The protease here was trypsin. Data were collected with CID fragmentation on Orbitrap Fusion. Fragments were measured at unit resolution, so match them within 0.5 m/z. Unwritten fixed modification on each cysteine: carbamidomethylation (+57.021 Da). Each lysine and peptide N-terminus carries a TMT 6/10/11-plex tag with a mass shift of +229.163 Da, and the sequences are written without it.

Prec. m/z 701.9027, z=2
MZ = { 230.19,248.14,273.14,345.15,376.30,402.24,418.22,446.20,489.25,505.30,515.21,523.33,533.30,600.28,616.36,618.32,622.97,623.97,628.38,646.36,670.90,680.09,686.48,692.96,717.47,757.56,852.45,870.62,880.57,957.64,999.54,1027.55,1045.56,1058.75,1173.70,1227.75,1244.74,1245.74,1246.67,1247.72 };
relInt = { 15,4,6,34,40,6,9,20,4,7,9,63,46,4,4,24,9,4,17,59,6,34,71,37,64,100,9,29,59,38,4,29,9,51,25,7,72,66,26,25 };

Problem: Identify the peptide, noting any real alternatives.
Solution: DTSIAYFK (prob. 99%)

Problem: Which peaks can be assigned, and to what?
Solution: 345.15 is b1, 376.30 is y1, 418.22 is a2, 446.20 is b2, 515.21 is b3-H2O, 523.33 is y2, 533.30 is b3, 618.32 is a4, 628.38 is b4-H2O, 646.36 is b4, 686.48 is y3, 692.96 is p-H2O^2, 717.47 is b5, 757.56 is y4, 870.62 is y5, 880.57 is b6, 957.64 is y6, 999.54 is a7, 1027.55 is b7, 1058.75 is y7

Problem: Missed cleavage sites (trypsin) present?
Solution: None were missed.

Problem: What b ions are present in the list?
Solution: b1, b2, b3, b4, b5, b6 and b7.

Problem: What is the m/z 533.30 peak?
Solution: The peak at m/z 533.30 belongs to b3, i.e. the first 3 residues (DTS), charge 1+.